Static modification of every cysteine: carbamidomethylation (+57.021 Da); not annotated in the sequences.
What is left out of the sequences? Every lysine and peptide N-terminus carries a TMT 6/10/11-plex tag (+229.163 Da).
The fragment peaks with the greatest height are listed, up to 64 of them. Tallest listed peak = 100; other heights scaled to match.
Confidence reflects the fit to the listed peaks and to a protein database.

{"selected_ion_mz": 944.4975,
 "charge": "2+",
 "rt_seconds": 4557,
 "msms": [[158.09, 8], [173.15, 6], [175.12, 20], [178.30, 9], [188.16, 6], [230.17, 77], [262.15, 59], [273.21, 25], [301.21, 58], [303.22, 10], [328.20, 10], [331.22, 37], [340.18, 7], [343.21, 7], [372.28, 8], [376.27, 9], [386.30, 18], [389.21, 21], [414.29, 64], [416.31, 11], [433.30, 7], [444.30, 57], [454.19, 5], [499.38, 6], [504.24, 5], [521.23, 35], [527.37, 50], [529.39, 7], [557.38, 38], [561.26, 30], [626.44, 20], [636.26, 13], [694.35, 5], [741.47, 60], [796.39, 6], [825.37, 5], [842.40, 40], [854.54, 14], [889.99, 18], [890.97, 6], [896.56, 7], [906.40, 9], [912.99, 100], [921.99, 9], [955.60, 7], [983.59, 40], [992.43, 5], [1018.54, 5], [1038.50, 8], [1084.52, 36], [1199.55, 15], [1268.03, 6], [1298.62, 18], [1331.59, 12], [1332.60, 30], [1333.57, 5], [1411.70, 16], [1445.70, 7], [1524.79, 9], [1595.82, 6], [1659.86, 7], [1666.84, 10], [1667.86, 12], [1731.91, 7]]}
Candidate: TLLPLELQDDGSDSR (very strong, 99%)
Precursor error: +0.9 ppm
Explained intensity: 31%
Source protein: Vacuolar protein sorting-associated protein 72 homolog (Vps72, Q62481)
Species: Mus musculus
Observed mass: 1886.980 Da
Order not fixed by the main ion series: P4-E6, L7-D9, G11-D13
Peaks accounted for: 158.09 y1-NH3, 175.12 y1, 230.17 tag ion, 262.15 y2, 303.22 a1, 331.22 b1, 340.18 internal PLE, 416.31 a2, 444.30 b2, 521.23 y5, 529.39 a3, 557.38 b3, 636.26 y6, 896.56 b6, 992.43 y9, 1331.59 y12

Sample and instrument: The study's record names Homo sapiens and Mus musculus. Conditions of this sample: method: TMT isobaric labelling, high pH reversed-phase fractionation, nanoLC-MS/MS DDA; fraction: fraction 11. Digestion was done with trypsin. For these spectra the fragmentation method was HCD.